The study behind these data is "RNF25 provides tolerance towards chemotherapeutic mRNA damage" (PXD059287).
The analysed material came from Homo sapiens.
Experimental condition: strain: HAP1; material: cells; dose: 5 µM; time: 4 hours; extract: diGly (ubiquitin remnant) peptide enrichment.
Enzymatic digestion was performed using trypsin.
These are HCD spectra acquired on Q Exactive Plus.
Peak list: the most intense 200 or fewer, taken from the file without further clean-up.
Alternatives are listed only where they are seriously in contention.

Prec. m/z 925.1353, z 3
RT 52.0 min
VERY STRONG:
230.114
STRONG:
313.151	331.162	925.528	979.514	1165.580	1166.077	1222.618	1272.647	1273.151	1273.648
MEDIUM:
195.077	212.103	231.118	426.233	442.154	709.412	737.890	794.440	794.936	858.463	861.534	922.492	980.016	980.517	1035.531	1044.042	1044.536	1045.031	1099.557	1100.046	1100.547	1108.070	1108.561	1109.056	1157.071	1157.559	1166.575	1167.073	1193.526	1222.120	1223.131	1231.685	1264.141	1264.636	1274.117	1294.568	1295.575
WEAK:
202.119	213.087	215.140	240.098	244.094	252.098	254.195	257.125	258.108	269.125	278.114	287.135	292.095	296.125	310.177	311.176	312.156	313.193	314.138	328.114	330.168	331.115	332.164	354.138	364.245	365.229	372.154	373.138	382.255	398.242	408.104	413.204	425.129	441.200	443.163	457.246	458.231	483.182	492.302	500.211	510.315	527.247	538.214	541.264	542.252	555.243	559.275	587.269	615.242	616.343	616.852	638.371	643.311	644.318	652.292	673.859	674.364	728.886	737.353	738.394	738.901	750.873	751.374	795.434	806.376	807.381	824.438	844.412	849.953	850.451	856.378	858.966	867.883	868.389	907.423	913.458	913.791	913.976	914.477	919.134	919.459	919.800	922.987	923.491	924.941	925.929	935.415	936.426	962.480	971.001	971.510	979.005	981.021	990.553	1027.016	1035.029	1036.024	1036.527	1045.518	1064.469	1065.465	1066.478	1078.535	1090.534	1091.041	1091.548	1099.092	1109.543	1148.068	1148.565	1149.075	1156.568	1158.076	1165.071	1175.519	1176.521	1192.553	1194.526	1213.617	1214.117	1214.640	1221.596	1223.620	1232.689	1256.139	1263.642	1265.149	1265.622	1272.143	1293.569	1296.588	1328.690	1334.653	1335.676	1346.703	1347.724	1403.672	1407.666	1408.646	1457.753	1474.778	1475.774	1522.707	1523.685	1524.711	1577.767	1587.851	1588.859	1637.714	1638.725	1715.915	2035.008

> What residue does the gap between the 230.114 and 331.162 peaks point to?
The spacing comes out at 101.048. That corresponds to threonine (T), residue mass 101.048.

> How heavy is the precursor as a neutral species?
By the relation M = (m/z − 1.00728) × 3, M is 2772.384 Da.

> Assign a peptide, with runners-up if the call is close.
1) TQTLDQENQQLQDQLR[Label:13C(6)15N(4)]DAQQQVK[Label:13C(6)15N(2)] 0.99

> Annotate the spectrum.
b2 = 230.11 | y21++ isotope = 1273.15 | y19++ = 1165.58 | y21++ = 1272.65 | y19++ isotope = 1166.08 | b3 = 331.16 | y16++ = 979.51 | y21++ 2nd isotope = 1273.65 | b3-H2O = 313.15 | y20++ isotope = 1222.62 | y17++ = 1044.04 | y19++ 2nd isotope = 1166.58 | y17++ isotope = 1044.54 | y18++ = 1108.07 | y20++ = 1222.12 | y18-NH3++ = 1099.56 | y16++ isotope = 980.02 | y20++ 2nd isotope = 1223.13 | b2-H2O = 212.10 | y19-NH3++ = 1157.07 | y16++ 2nd isotope = 980.52 | y10 = 1231.69 | y17++ 2nd isotope = 1045.03 | y12++ = 737.89 | y21-NH3++ isotope = 1264.64 | y15++ = 922.49 | y13++ = 794.44 | y17-NH3++ = 1035.53 | y21-NH3++ = 1264.14 | y14++ = 858.46 | y13++ isotope = 794.94 | b4-H2O = 426.23 | y6 = 709.41 | y19++ 3rd isotope = 1167.07 | b2 isotope = 231.12 | y14++ isotope = 858.97 | y12++ isotope = 738.39 | y11++ = 673.86 | y10++ = 616.34 | y13 = 1587.85 | y16-NH3++ = 971.00 | int. DQ = 244.09 | y15-NH3++ = 913.98 | y2 = 254.20 | a2 = 202.12 | y20-NH3++ = 1213.62 | int. TL = 215.14 | y15++ isotope = 922.99 | y15-NH3++ isotope = 914.48 | b5 = 559.28 | y12 = 1474.78 | y8 = 990.55 | y17-NH3++ isotope = 1036.02 | y11 = 1346.70 | b3-NH3 = 314.14 | y3 = 382.26 | parent-H2O+++ = 919.13 | b2-NH3 = 213.09 | y20-NH3++ isotope = 1214.12 | y14-NH3++ isotope = 850.45 | y14-NH3++ = 849.95 | y21-H2O++ = 1263.64 | int. TLD = 330.17 | y10 isotope = 1232.69 | y11++ isotope = 674.36 | y13 isotope = 1588.86 | y4 = 510.32 | b5-H2O = 541.26 | int. QQ = 257.13 | b3 isotope = 332.16 | y16-NH3++ isotope = 971.51 | y12 isotope = 1475.77 | int. QEN = 372.15 | y13++ 2nd isotope = 795.43 | y17-NH3++ 2nd isotope = 1036.53 | y19-H2O++ = 1156.57 | y5 = 638.37 | int. QE-H2O = 240.10 | y17-H2O++ = 1035.03 | int. DQE = 373.14 | y15++ 2nd isotope = 923.49 | y3-NH3 = 365.23 | y14 = 1715.92 | int. QE = 258.11 | y7 = 824.44 | y3-H2O = 364.25 | b5-NH3 = 542.25 | int. QENQ = 500.21 | y16++ 3rd isotope = 981.02 | y5-NH3++ = 311.18 | y12-NH3 = 1457.75 | int. TLD-H2O = 312.16 | y4-H2O = 492.30 | y12++ 2nd isotope = 738.90 | y12-H2O++ = 728.89 | b13-H2O = 1524.71 | y11-H2O = 1328.69

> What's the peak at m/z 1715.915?
Identity of m/z 1715.915: y14 - the last 14 residues (QLQDQLRDAQQQVK), charge 1+.